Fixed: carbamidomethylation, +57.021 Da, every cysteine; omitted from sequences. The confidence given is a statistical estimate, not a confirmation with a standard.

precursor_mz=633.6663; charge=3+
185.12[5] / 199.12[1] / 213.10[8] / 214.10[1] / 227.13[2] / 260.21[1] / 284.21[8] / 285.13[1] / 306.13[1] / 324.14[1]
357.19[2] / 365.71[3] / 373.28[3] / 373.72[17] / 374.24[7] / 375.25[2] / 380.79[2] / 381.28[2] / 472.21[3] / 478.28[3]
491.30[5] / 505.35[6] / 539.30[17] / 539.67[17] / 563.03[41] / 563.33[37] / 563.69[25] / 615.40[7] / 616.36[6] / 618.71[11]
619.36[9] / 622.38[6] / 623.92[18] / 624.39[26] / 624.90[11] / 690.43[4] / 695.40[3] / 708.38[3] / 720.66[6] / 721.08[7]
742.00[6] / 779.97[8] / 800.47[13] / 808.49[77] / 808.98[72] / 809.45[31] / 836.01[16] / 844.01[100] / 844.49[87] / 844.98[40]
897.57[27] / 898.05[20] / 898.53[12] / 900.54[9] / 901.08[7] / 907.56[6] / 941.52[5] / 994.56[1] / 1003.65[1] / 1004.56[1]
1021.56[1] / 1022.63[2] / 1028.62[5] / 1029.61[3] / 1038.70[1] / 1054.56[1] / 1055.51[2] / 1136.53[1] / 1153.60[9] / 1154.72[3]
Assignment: VIAPWREWDLNSREK
Confidence: 0.99
Modifications: none | Bonds covered: 5 of 14 | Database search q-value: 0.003 | Protein match: Argininosuccinate synthase (argG, A0A1E7YSB2) | Protein positions: 140-154 | Stretches of unproven order: W5-D9, L10-K15
Matched peaks: a2 185.12 | b2 213.10 | b3 284.21 | y6++ 373.72 | b4 381.28 | y12+++ 539.67 | y13+++ 563.03 | y5-H2O 615.40 | a6 695.40 | y12++ 808.49 | y13++ 844.01 | y14++ 900.54 | b9 1153.60 | b9 13C 1154.72

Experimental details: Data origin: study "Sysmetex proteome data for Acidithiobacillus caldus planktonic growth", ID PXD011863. Sample species: Acidithiobacillus caldus. Experimental condition: material: planktonic cells. Proteins were cut into peptides with trypsin. Run on LTQ Orbitrap Elite. Low-resolution MS/MS; allow 0.5 m/z on fragment masses.